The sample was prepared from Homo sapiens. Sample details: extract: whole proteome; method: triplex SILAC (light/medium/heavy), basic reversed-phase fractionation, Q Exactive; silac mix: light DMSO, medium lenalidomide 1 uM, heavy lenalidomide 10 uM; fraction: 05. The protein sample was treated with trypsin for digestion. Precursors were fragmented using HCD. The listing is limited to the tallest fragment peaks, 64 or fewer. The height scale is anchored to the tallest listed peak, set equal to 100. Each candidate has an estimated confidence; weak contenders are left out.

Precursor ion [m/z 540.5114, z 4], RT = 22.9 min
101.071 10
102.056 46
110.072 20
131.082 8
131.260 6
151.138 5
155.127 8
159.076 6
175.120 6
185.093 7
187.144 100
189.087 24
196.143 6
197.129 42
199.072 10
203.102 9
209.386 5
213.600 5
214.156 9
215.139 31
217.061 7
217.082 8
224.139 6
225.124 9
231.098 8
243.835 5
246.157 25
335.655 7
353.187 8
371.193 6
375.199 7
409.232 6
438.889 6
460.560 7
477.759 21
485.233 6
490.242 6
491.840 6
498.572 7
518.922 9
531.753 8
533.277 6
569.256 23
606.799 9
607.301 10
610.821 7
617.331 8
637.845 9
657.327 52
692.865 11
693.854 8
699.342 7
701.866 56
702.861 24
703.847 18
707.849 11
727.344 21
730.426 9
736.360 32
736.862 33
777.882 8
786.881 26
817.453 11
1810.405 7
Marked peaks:
  101.071 a1
  102.056 immonium E
  110.072 immonium H
  175.120 y1
  214.156 a2
  224.139 b2-18
  225.124 b2-17
  246.157 y2
  353.187 b3-18
  371.193 b3
  375.199 y3
  409.232 y7^2
  477.759 y8^2
  533.277 y9-18^2
  569.256 b5-18
  606.799 y10^2
  607.301 y10^2+i
  617.331 y5
  657.327 y11^2
  699.342 y12-17^2
  707.849 y12^2
  730.426 y6
  736.360 y13^2
  736.862 y13^2+i
  777.882 y14-18^2
  786.881 y14^2
  817.453 y7
Top hit: QLESETGTTEEHSLNKEAR
Match probability: 99%
Mass error: +1.2 ppm
Backbone bonds with an ion: 13 of 18
Protein match: F-BAR and double SH3 domains protein 2 (FCHSD2, O94868)
Protein positions: 311-329
Organism: Homo sapiens
Order taken from the database: Q1-E3, S4-E5, N15-K16